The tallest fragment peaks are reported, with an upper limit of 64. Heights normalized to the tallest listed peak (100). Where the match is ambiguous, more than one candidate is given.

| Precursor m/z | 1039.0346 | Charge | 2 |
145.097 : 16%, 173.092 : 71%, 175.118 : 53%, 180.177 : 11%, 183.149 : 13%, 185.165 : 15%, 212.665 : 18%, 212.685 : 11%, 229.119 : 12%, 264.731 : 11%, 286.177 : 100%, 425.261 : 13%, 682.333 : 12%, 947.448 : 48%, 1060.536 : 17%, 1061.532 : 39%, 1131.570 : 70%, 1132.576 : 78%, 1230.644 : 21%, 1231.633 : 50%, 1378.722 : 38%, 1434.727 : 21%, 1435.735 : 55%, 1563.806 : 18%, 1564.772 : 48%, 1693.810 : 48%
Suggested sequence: TALVEEGFVALSC[+57.0215]GAFHIR (99%)
Molecular formula: C93H145N25O27S
Theoretical neutral mass: 2076.0462 Da
Error: +4.0 ppm
Explained intensity: 59%
Bond coverage: 9 of 18
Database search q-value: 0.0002
Precursor neutral mass: 2076.055 Da
Peak annotations: 145.097: a(2) | 173.092: b(2) | 175.118: y(1) | 229.119: int(VE) | 286.177: b(3) | 425.261: y(3) | 682.333: b(7)-H2O | 947.448: y(8) | 1060.536: y(9) | 1131.570: y(10) | 1132.576: y(10) isotope | 1230.644: y(11) | 1434.727: y(13)

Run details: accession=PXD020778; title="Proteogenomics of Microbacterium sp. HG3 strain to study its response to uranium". The sample was prepared from Microbacterium sp. The study examines the proteome of Microbacterium sp. HG3 exposed to 10 µM uranyl nitrate compared with unexposed control cultures. Samples were taken 30 min, 4 h and 24 h after exposure, and spectra were searched against a protein database derived from the strain's complete genome. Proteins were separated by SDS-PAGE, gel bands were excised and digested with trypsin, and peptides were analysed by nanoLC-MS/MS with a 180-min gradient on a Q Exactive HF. Experimental condition: strain: HG3. The enzyme used for digestion was trypsin. Source instrument: Q Exactive HF.